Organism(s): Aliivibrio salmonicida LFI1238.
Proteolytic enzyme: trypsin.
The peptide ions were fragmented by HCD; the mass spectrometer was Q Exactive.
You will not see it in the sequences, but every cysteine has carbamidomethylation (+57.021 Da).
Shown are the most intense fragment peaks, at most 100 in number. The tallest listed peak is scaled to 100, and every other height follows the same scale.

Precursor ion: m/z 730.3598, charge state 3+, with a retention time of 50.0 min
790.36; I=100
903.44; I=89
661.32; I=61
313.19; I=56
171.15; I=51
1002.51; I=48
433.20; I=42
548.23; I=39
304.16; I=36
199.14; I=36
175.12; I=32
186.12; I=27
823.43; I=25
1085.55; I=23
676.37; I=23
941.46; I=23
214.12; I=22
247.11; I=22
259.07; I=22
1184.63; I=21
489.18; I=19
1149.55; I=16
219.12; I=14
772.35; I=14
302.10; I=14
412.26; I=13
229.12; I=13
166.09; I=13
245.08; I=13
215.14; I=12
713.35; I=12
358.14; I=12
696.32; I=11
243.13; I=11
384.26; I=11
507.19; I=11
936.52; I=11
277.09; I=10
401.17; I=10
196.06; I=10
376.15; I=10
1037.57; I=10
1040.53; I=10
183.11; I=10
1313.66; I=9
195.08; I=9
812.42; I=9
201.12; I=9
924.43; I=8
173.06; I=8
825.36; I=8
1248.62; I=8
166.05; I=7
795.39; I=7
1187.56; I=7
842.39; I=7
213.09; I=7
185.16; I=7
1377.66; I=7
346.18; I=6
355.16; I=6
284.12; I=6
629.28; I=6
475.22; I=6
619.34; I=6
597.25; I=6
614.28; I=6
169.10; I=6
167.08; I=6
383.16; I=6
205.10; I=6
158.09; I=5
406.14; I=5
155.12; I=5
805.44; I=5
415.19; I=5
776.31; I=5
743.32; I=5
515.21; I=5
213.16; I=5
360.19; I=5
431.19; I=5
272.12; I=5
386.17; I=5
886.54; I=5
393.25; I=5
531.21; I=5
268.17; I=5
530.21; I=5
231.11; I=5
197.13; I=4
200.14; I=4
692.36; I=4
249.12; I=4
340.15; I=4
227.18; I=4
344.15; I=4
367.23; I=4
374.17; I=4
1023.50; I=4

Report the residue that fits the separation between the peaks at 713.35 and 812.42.
The gap is 99.07, which matches valine (V), residue mass 99.07.

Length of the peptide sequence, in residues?
The peptide is 19 residues long.

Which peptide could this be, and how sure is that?
VVNVGDEVEVM(ox)VLEIDEER
Confidence: secure

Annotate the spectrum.
175.12: y1; 304.16: y2; 433.20: y3; 548.23: y4; 661.32: y5; 790.36: y6; 903.44: y7; 1002.51: y8; 1149.55: y9; 1248.62: y10; 1377.66: y11; 199.14: b2; 313.19: b3; 412.26: b4; 713.35: b7; 812.42: b8; 941.46: b9; 1040.53: b10; 1187.56: b11; 158.09: y1-NH3; 415.19: y3-H2O; 531.21: y4-NH3; 772.35: y6-H2O; 1085.55: y9-CH4SO; 1313.66: y11-CH4SO; 696.32: b7-NH3; 795.39: b8-NH3; 924.43: b9-NH3; 1023.50: b10-NH3; 171.15: a2; 384.26: a4; 173.06: internal GD; 185.16: internal VL-CO; 186.12: internal VN-CO; 201.12: internal EV-CO; 213.16: internal VL; 214.12: internal VN; 215.14: internal LE-CO; 219.12: internal VM(ox)-CO; 229.12: internal EV; 243.13: internal LE; 245.08: internal DE; 247.11: internal VM(ox); 272.12: internal VGD; 302.10: internal GDE; 344.15: internal DEV; 346.18: internal VM(ox)V; 358.14: internal EVM(ox)-H2O; 360.19: internal M(ox)VL; 376.15: internal EVM(ox); 386.17: internal NVGD; 401.17: internal VGDE; 475.22: internal VEVM(ox)